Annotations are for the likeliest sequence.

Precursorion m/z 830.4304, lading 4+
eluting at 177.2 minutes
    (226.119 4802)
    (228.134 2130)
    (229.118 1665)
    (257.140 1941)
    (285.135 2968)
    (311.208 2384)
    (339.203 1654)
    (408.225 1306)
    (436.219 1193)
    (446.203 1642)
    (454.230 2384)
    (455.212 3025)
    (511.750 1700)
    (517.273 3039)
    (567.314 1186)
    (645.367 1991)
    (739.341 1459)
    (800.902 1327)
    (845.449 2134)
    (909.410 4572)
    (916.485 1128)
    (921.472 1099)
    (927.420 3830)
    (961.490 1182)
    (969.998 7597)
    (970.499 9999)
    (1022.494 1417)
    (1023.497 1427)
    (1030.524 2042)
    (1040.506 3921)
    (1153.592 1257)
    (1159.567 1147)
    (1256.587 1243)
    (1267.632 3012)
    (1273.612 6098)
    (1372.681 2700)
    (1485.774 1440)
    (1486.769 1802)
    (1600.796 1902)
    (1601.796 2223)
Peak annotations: y5+ (517.273) | y6+ +K (645.367) | y8+ +AE (845.449) | y9+ +A (916.485) | y10+ +N (1030.524) | y11+ +E (1159.567) | y12+ +N (1273.612) | y13+ +V (1372.681) | y14+ +L (1485.774) | y15+ +D (1600.796) | y15++ (800.902) | y18++ +GAI (921.472) | y19++ +P (969.998) | b2+ +HF (285.135) | b6+ (739.341) | b8+ +ST (927.420) | b9+ +I (1040.506) | b10+ +L (1153.592) | b11+ +N (1267.632) | y12-NH3+ (1256.587) | y19-NH3++ (961.490) | b8-H2O+ (909.410) | b8-H2O++ (455.212) | b9-H2O+ (1022.494) | b9-H2O++ (511.750) | a2+ (257.140) | PGA internal (226.119) | LN internal (228.134) | LD internal (229.118) | LPGA internal (339.203) | PGAID internal (454.230) | PGAIDL internal (567.314) | y19++ M+1 (970.499) | b9-H2O+ M+1 (1023.497) | y14+ M+1 (1486.769) | y15+ M+1 (1601.796)
Potential peptides:
1. HFPELDSTILNLPGAIDLVNENAAEKGVADR (prob. 0.99)
Formula: C145H232N40O49; Bond coverage: 18 of 30; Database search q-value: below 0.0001; Protein: Bacteriochlorophyllide d C-20 methyltransferase (bchU, Q8KGE0); Stretches of unproven order: H1-F2, P3-D6, S7-T8, G14-I16, A24-E25, G27-R31

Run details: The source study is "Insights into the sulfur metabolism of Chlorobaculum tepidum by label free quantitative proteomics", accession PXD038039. Taxon: Chlorobaculum tepidum TLS. Experimental condition: material: whole cell lysate; time: 40 hours post incubation. Cleaved with trypsin. The experiment used HCD for fragmentation.